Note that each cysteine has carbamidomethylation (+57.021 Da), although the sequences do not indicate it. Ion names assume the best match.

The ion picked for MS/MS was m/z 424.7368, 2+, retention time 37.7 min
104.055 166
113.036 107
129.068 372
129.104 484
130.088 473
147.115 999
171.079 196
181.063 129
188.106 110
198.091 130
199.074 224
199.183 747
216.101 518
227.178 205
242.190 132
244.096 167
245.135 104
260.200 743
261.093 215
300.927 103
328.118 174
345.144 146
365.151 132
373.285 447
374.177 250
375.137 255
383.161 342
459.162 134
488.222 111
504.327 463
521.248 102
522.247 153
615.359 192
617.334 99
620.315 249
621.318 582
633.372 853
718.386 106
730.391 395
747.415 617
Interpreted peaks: 147.115: y1 +K, 260.200: y2 +L, 373.285: y3 +L, 504.327: y4 +M, 633.372: y5 +E, 747.415: y6 +N, 216.101: b2 +TN, 345.144: b3 +E, 129.104: y1-H2O, 130.088: y1-NH3, 242.190: y2-H2O, 615.359: y5-H2O, 730.391: y6-NH3, 198.091: b2-H2O, 199.074: b2-NH3, 328.118: b3-NH3, 459.162: b4-NH3, 188.106: a2, 199.183: internal LL-CO, 227.178: internal LL, 244.096: internal NE, 245.135: internal ML, 261.093: internal EM, 374.177: internal EML, 375.137: internal NEM, 488.222: internal NEML, 104.055: immonium M
Sequence: TNEMLLK, probability 99%
Elemental formula: C36H65N9O12S | Precursor error: +13.8 ppm | Bonds covered: 6 of 6 | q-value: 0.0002 | Source protein: Toxic anion resistance protein (RAK27_13155, A0AAW9JS43) | Position in protein: 289-295 | Precursor neutral mass: 847.459 Da | Residues the ladder does not order: none

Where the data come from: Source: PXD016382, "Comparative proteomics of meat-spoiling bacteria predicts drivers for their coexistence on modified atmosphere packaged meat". The sample: material: bacterial cells; medium: meat simulation medium; time: exponential growth phase. Digestion enzyme: trypsin. Instrument: Q Exactive HF-X, HCD.